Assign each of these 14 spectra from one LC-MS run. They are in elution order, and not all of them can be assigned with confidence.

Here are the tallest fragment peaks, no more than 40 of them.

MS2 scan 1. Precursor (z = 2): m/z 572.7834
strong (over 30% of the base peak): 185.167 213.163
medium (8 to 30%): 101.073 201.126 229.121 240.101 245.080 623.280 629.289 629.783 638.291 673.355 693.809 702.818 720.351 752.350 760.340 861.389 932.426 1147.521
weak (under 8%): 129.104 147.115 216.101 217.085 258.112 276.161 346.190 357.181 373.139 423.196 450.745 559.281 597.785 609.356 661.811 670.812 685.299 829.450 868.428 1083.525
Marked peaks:
- 673.355: y(5)
- 829.450: y(7)
- 450.745: y(8)++
- 245.080: b(2)
- 373.139: b(4)
- 609.356: y(5)-CH4SO
- 217.085: a(2)
Rank 1: DEAGVTHM(+15.99)LR
Match confidence: 90%
Other possibilities: none close
Mods: oxidation on M8 | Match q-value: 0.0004
Looks chimeric with: VLVEQSQATHAEM(+15.99)EK (3+, m/z 572.62): y(1) 147.115, b(2) 213.163, y(2) 276.161, y(3) 423.196, y(5) 623.280, y(6) 760.340, y(7) 861.389, y(8) 932.426, y(10) 1147.521

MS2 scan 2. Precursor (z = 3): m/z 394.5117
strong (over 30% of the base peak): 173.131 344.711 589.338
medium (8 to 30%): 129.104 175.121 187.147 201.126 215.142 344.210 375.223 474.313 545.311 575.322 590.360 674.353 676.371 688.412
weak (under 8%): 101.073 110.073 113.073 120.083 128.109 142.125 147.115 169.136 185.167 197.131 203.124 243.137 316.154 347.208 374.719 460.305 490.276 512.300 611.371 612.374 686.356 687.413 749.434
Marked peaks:
- 147.115: y(1)
- 197.131: y(3)++
- 110.073: imm. H
- 120.083: imm. F
Rank 1: GMTSHDC(+57.02)VFK
Match confidence: 60%
Other possibilities: other 40%

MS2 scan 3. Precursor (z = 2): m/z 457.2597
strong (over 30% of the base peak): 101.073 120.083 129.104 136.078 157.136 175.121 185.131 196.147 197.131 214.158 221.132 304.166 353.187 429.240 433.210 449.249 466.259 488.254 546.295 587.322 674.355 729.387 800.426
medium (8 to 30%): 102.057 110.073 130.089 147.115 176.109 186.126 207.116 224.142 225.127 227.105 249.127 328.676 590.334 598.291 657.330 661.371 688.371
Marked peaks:
- 429.240: y(4)
- 729.387: y(7)
- 800.426: y(8)
- 185.131: b(2)
- 157.136: a(2)
Rank 1: IADGKPEAI
Match confidence: 90%
Other possibilities: none close
Mods: none | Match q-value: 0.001

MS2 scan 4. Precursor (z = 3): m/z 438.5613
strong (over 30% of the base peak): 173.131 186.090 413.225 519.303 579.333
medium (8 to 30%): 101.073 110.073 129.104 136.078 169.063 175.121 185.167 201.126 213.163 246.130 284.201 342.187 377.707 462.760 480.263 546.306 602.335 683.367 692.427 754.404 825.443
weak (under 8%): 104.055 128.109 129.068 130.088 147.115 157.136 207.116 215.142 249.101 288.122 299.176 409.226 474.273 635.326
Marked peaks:
- 147.115: y(1)
- 130.088: y(1)-NH3
- 249.101: b(2)-NH3
- 101.073: a(1)
- 104.055: imm. M
- 110.073: imm. H
Rank 1: QHIEQMSEAIK
Match confidence: 60%
Other possibilities: other 40%

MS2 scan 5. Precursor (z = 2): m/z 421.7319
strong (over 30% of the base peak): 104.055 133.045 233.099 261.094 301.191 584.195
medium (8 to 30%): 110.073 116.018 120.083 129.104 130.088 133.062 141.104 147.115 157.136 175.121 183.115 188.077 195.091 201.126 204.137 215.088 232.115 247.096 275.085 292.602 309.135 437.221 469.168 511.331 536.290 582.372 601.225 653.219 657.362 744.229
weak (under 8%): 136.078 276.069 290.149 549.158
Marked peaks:
- 147.115: y(1)
- 204.137: y(2)
- 301.191: y(3)
- 511.331: y(5)
- 582.372: y(6)
- 261.094: b(2)
- 129.104: y(1)-H2O
- 130.088: y(1)-NH3
- 233.099: a(2)
- 104.055: imm. M
Rank 1: MEAPIPGK
Match confidence: 99%
Other possibilities: none close
Mods: none | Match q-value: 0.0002

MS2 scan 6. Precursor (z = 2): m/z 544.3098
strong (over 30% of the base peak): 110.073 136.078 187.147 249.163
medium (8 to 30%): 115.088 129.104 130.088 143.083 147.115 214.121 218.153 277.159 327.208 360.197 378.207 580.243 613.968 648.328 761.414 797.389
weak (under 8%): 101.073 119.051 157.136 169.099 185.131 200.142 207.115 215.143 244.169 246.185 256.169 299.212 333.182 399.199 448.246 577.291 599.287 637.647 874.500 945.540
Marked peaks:
- 147.115: y(1)
- 246.185: y(2)
- 448.246: y(4)
- 577.291: y(5)
- 648.328: y(6)
- 761.414: y(7)
- 874.500: y(8)
- 945.540: y(9)
- 143.083: b(2)
- 214.121: b(3)
- 327.208: b(4)
- 129.104: y(1)-H2O
- 130.088: y(1)-NH3
- 115.088: a(2)
- 299.212: a(4)
- 256.169: internal-AAL
Rank 1: AAALLAESDVK
Match confidence: 99%
Other possibilities: none close
Mods: none | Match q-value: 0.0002

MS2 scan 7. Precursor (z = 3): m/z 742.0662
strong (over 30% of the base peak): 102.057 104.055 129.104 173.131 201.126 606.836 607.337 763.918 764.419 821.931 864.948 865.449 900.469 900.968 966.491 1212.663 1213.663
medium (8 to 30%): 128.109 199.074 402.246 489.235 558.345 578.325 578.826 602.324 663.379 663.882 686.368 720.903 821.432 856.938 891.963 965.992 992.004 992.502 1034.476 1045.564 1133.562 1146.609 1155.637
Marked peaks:
- 1133.562: y(11)
- 992.004: y(18)++
- 686.368: b(12)-NH3++
- 104.055: imm. M
- 992.502: y(18)++ iso1
Rank 1: IKLETSYQKPTVMSDDAGLK
Match confidence: 60%
Other possibilities: other 40%

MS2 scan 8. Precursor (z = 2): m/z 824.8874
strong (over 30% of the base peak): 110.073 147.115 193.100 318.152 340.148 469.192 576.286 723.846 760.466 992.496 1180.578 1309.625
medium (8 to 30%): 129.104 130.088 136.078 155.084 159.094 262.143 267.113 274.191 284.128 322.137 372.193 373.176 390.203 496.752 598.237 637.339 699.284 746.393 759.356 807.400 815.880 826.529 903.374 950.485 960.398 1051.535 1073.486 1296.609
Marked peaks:
- 147.115: y(1)
- 262.143: y(2)
- 390.203: y(3)
- 576.286: y(4)
- 746.393: y(6)
- 950.485: y(8)
- 1051.535: y(9)
- 1180.578: y(10)
- 1309.625: y(11)
- 723.846: y(12)++
- 340.148: b(3)
- 469.192: b(4)
- 598.237: b(5)
- 699.284: b(6)
- 903.374: b(8)
- 960.398: b(9)
- 1073.486: b(10)
- 129.104: y(1)-H2O
- 130.088: y(1)-NH3
- 372.193: y(3)-H2O
- 373.176: y(3)-NH3
- 322.137: b(3)-H2O
- 815.880: precursor-H2O++
- 267.113: internal-HE
- 110.073: imm. H
- 159.094: imm. W
Rank 1: MAHEETGFGIWQDK
Match confidence: 99%
Other possibilities: none close
Mods: none | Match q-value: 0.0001

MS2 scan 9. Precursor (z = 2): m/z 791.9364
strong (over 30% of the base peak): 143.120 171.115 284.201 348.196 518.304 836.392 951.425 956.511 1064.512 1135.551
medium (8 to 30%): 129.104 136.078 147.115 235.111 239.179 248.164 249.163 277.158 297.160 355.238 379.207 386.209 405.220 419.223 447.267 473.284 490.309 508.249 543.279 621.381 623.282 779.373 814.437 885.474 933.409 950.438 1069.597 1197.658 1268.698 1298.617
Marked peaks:
- 147.115: y(1)
- 543.279: y(4)
- 814.437: y(7)
- 885.474: y(8)
- 956.511: y(9)
- 1069.597: y(10)
- 1197.658: y(11)
- 1268.698: y(12)
- 386.209: b(5)
- 297.160: b(4)-H2O
- 129.104: a(2)
Rank 1: GVSAAQIAASAIHQMK
Match confidence: 99%
Other possibilities: none close
Mods: none | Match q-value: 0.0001
Looks chimeric with: AVLYAINGGVDEMTK (2+, m/z 790.91): b(2) 171.115, y(2) 248.164, b(3) 284.201, y(3) 379.207, b(4) 447.267, y(4) 508.249, b(5) 518.304, y(5) 623.282, y(7) 779.373, y(8) 836.392, y(9) 950.438

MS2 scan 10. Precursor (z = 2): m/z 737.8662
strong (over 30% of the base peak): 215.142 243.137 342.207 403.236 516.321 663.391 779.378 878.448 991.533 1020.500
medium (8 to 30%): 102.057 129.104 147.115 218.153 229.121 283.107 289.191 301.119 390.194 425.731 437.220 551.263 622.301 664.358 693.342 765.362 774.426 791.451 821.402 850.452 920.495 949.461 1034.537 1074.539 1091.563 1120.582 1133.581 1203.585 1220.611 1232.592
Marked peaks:
- 147.115: y(1)
- 1232.592: y(11)
- 243.137: b(2)
- 215.142: a(2)
Rank 1: LEDGDEEAVALWK
Match confidence: 60%
Other possibilities: other 40%

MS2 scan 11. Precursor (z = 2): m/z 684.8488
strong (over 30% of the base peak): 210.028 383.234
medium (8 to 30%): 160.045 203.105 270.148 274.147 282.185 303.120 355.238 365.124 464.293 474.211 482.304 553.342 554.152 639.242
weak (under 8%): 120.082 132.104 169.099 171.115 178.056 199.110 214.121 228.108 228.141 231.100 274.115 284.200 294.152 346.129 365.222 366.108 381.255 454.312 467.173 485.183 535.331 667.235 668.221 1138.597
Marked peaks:
- 294.152: y(2)
- 1138.597: y(9)
- 231.100: b(2)
- 346.129: b(3)
- 203.105: a(2)
- 120.082: imm. F
Rank 1: TEDEFVQLLM(+15.99)K
Match confidence: 90%
Other possibilities: none close
Mods: oxidation on M10 | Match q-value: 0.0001

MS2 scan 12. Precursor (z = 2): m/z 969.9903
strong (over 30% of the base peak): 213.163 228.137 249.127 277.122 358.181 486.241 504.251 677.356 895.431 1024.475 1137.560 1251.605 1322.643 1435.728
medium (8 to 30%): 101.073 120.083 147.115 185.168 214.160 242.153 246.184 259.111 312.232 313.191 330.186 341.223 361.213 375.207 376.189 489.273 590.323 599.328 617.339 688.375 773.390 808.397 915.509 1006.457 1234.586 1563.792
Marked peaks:
- 147.115: y(1)
- 246.184: y(2)
- 361.213: y(3)
- 489.273: y(4)
- 590.323: y(5)
- 677.356: y(6)
- 808.397: y(7)
- 895.431: y(8)
- 1024.475: y(9)
- 1137.560: y(10)
- 1251.605: y(11)
- 1322.643: y(12)
- 1435.728: y(13)
- 1563.792: y(14)
- 277.122: b(2)
- 376.189: b(3)
- 504.251: b(4)
- 617.339: b(5)
- 688.375: b(6)
- 915.509: b(8)
- 1006.457: y(9)-H2O
- 1234.586: y(11)-NH3
- 773.390: y(14)-H2O++
- 259.111: b(2)-H2O
- 358.181: b(3)-H2O
- 486.241: b(4)-H2O
- 599.328: b(5)-H2O
- 249.127: a(2)
- 214.160: internal-QL-CO
- 228.137: internal-VQ
- 242.153: internal-QL
- 313.191: internal-QLA
- 341.223: internal-VQL
- 375.207: internal-FVQ
- 101.073: imm. Q
- 120.083: imm. F
Rank 1: EFVQLANIESMSTQDVK
Match confidence: 99%
Other possibilities: none close
Mods: none | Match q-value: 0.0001

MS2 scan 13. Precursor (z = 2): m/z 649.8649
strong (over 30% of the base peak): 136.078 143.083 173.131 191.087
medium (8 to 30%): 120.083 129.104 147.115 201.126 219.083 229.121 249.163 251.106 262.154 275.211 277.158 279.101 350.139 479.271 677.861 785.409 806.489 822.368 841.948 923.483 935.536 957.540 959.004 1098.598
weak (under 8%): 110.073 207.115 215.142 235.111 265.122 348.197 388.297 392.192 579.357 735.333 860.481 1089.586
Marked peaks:
- 147.115: y(1)
- 579.357: y(5)
- 806.489: y(7)
- 935.536: y(8)
- 1098.598: y(9)
- 201.126: b(2)
- 129.104: y(1)-H2O
- 173.131: a(2)
- 120.083: imm. F
- 136.078: imm. Y
Rank 1: SIYENITFALK
Match confidence: 99%
Other possibilities: none close
Mods: none | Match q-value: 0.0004

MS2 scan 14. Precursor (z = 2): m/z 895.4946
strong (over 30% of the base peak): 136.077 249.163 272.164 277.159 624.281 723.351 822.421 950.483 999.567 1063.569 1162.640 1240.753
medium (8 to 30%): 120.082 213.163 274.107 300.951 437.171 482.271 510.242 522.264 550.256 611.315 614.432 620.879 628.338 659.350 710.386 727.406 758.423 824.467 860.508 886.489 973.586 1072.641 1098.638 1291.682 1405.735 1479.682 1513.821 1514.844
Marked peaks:
- 510.242: y(4)
- 624.281: y(5)
- 723.351: y(6)
- 822.421: y(7)
- 950.483: y(8)
- 1063.569: y(9)
- 1162.640: y(10)
- 1291.682: y(11)
- 1405.735: y(12)
- 272.164: b(3)
- 628.338: b(6)
- 727.406: b(7)
- 659.350: y(6)-CH4SO
- 758.423: y(7)-CH4SO
- 999.567: y(9)-CH4SO
- 1098.638: y(10)-CH4SO
- 482.271: b(5)-NH3
- 611.315: b(6)-NH3
- 710.386: b(7)-NH3
- 886.489: precursor-H2O++
- 213.163: internal-VL
Rank 1: TGLLNEVLQVVNSM(+15.99)TR
Match confidence: 99%
Other possibilities: none close
Mods: oxidation on M14 | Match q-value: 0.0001

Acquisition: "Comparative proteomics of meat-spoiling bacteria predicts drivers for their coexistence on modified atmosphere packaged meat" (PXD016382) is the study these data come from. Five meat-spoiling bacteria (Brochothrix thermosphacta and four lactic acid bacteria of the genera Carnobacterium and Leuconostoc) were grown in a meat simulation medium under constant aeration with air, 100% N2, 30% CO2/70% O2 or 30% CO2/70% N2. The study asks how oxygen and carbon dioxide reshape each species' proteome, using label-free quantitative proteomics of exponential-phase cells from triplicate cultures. Experimental condition: material: bacterial cells; medium: meat simulation medium; time: exponential growth phase. Proteins were proteolysed with trypsin. Instrument: Q Exactive HF-X (fragmentation by HCD).